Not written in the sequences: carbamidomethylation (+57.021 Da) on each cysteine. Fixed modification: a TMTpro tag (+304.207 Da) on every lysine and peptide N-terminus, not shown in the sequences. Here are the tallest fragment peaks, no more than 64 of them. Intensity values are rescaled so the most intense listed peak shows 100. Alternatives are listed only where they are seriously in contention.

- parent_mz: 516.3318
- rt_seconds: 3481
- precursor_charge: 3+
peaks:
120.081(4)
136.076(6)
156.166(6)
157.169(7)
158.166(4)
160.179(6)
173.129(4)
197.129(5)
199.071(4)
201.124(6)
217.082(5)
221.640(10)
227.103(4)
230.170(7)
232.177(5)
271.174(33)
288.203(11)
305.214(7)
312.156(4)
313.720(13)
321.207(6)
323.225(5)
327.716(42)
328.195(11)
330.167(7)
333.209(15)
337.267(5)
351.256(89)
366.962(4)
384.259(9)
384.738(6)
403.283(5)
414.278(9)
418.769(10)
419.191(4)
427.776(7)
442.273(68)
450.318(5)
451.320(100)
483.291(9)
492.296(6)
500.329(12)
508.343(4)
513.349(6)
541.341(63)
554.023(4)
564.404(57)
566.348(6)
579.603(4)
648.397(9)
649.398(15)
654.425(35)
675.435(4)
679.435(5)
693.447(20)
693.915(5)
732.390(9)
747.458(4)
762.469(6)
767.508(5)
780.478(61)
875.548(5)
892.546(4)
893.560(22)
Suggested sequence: HVILSEIK
Assignment confidence: secure, 99%
Formula: C59[13C]14H125N13[15N]4O18
Calculated monoisotopic mass: 1545.9740 Da
Mass error: -0.3 ppm
Backbone bonds with an ion: 7 of 7
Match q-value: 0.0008
Measured neutral mass: 1545.974 Da
Interpreted peaks:
ion	m/z
y1	451.320
y2	564.404
y3	693.447
y4	780.478
y5	893.560
b1	442.273
b1++	221.640
b2	541.341
b2++	271.174
b3	654.425
b3++	327.716
b4	767.508
b4++	384.259
b5++	427.776
b6++	492.296
y3-H2O	675.435
y4-H2O	762.469
y5-H2O	875.548
b5-H2O++	418.769
b6-H2O++	483.291
a1	414.278
a2	513.349
internal LS-CO	173.129
internal SE-H2O	199.071
internal LS	201.124
internal SE	217.082
internal LSE-H2O	312.156
internal LSE	330.167
cleaved tag	305.214

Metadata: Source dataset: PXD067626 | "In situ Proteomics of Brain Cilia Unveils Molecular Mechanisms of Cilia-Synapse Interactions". The sample derives from Mus musculus. Experimental condition: extract: streptavidin-enriched biotinylated proteins; fraction: fraction 8. Protein cleavage by trypsin. Fragmented by HCD.